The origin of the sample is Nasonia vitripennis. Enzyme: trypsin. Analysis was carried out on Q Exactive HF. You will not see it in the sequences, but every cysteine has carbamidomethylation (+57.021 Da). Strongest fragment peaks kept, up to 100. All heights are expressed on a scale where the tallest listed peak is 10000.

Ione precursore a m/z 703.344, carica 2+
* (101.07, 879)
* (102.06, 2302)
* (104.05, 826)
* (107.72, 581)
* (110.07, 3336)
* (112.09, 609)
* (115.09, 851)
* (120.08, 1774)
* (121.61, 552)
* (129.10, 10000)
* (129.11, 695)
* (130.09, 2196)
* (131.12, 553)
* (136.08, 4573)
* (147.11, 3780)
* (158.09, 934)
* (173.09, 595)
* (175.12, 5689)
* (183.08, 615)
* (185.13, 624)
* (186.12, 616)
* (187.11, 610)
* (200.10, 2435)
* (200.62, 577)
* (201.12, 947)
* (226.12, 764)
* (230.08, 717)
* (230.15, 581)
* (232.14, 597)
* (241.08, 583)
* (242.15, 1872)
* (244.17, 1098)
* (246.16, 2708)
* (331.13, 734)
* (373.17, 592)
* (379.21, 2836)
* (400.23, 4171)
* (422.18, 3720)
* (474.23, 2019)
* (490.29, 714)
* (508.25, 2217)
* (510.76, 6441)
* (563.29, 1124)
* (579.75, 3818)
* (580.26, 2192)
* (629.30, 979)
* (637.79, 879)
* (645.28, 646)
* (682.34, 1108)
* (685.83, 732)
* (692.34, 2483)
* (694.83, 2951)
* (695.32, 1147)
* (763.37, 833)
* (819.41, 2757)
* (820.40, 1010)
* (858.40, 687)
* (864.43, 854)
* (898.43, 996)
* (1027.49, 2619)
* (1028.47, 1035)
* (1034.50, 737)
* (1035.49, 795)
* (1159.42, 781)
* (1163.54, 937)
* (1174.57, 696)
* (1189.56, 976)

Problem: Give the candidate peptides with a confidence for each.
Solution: AQADRLNEEFGR
Chance of being right: 99%
Runners-up: n/a

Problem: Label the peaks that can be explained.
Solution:
510.76,y8++
175.12,y1
694.83,prec-NH3++
379.21,y3
1027.49,b9
200.10,b2
102.06,Imm-E
508.25,y4
120.08,Imm-F
898.43,b8
1189.56,y10-NH3
158.09,y1-NH3
101.07,Imm-Q
864.43,y7
1174.57,b10
129.11,Imm-R
183.08,b2-NH3
112.09,Imm-R-NH3
232.14,y2